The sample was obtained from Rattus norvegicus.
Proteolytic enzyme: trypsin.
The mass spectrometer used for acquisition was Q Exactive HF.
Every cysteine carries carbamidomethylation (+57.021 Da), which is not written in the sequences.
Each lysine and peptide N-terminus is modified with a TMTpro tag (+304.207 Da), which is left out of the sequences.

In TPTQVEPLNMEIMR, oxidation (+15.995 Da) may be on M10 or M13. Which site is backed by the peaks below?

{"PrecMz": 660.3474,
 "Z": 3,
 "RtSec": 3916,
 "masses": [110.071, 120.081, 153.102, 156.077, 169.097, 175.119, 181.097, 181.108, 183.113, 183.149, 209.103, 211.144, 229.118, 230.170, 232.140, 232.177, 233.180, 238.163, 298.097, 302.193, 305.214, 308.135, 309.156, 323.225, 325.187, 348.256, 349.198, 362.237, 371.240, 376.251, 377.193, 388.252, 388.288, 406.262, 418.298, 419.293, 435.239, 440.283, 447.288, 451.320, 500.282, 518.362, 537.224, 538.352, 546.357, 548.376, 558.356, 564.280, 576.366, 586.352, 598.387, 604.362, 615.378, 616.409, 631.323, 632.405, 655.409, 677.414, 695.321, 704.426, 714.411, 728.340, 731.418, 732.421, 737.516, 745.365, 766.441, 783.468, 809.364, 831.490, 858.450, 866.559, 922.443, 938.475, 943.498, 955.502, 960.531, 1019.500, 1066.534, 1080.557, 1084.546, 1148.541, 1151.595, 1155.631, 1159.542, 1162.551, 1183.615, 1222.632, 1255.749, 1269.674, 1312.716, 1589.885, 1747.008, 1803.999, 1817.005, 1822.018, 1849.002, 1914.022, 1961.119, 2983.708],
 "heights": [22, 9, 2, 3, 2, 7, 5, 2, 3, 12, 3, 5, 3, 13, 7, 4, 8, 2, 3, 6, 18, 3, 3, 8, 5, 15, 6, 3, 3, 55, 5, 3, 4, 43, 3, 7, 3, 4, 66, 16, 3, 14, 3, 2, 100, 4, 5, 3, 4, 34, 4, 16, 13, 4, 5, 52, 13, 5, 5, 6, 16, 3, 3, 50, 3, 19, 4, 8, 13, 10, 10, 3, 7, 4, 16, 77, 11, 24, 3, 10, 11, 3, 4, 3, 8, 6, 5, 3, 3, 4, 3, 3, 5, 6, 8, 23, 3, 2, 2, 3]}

The peptide is TPTQVEPLNMEIM[Oxidation]R; the site is M13. The signal assigned to y3 at 435.239 and y4 at 564.280 is compatible with M13 and not with M10.

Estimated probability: 0.99
Fragment annotation:
- y8-CH4SO, 955.502
- b4, 732.421
- b1, 406.262
- b3-H2O, 586.352
- y8, 1019.500
- y6-CH4SO, 745.365
- intact tag, 305.214
- b4-H2O, 714.411
- b3, 604.362
- b6-NH3, 943.498
- y6, 809.364
- y9-CH4SO, 1084.546
- b6, 960.531
- b5, 831.490
- y7-CH4SO, 858.450
- y1, 175.119
- y7, 922.443
- a4, 704.426
- y10-CH4SO, 1183.615
- y5-CH4SO, 631.323
- internal-PLN, 325.187
- y5, 695.321
- a3, 576.366
- y4, 564.280
- y3-CH4SO, 371.240
- y4-CH4SO, 500.282
- y9, 1148.541
- y3, 435.239